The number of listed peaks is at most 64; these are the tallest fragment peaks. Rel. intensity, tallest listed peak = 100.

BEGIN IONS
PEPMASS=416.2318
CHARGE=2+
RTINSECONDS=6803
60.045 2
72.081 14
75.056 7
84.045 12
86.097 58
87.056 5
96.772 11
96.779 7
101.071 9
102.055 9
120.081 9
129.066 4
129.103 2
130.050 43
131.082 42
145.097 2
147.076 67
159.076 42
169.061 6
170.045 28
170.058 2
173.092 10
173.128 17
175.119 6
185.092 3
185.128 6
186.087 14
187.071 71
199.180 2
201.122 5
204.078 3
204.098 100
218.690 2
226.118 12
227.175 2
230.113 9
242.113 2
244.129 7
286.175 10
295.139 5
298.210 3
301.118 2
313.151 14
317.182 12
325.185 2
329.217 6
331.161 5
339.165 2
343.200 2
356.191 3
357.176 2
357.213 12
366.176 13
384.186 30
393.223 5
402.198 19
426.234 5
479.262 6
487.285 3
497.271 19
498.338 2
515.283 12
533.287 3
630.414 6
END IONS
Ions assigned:
ion	m/z
y2+	204.10
y2-NH3+	187.07
y1+	147.08
imm. L/I	86.10
y1-NH3+	130.05
a2+	131.08
b2+	159.08
b5-H2O+	384.19
b6-H2O+	497.27
b5+	402.20
b4-H2O+	313.15
y2-H2O+	186.09
ATAL internal	357.21
y3+	317.18
AAT-H2O internal	226.12
imm. Q-NH3	84.05
b6+	515.28
TAL internal	286.18
AT internal	173.09
imm. Q	101.07
b3+	230.11
AAT internal	244.13
AL internal	185.13
b4+	331.16
y1-H2O+	129.07
ALI internal	298.21
a6+	487.29
LI-CO internal	199.18
a1+	60.05
LI internal	227.18
AT-CO internal	145.10
Call: SAATALIGQ, 99%
PTMs: none; Formula: C35H62N10O13; Calculated monoisotopic mass: 830.4498 Da; Error: -0.9 ppm; Bonds covered: 7 of 8; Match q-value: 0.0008; Observed mass: 830.449 Da; Peptide ends: one end was not made by the enzyme; Stretches of unproven order: S1-A2

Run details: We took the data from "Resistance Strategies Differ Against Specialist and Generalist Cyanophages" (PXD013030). Conditions of this sample: organism: Synechococcus; treatment: cyanophage infection. Digested with trypsin. Mass spectrometer Q Exactive, fragmentation HCD.